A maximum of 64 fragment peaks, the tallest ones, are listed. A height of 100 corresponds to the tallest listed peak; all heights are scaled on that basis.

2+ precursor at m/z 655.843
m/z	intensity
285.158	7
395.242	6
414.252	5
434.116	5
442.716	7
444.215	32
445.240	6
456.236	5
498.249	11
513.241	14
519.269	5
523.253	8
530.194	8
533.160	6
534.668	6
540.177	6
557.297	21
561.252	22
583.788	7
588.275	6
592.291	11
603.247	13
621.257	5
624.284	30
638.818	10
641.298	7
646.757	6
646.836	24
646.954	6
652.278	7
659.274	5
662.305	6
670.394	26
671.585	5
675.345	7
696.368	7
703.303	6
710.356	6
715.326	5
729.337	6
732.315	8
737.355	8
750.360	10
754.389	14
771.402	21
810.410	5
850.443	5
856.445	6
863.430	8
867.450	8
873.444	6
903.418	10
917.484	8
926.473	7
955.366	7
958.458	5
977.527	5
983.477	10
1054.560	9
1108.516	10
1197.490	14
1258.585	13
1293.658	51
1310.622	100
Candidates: {"QQQQQLLPGDR": "very high"}
Modifications: none; Theoretical neutral mass: 1309.6739 Da; Bond coverage: 5 of 10; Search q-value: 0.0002; Source protein: Misshapen-like kinase 1 (MINK1, Q8N4C8); Species: Homo sapiens; Precursor neutral mass: 1309.671 Da; Order taken from the database: P8-R11
Fragment annotation: 444.215 (y4), 513.241 (b4), 519.269 (y9-NH3²⁺), 557.297 (y5), 624.284 (b5-NH3), 641.298 (b5), 646.836 (prec-H2O²⁺), 670.394 (y6), 737.355 (b6-NH3), 754.389 (b6), 850.443 (b7-NH3), 1054.560 (y9)

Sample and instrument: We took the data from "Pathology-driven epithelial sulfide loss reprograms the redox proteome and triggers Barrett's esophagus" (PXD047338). Sampled organism(s): Homo sapiens. Experimental condition: material: esophageal biopsy. The protein sample was treated with trypsin for digestion. These spectra were measured on timsTOF Pro 2.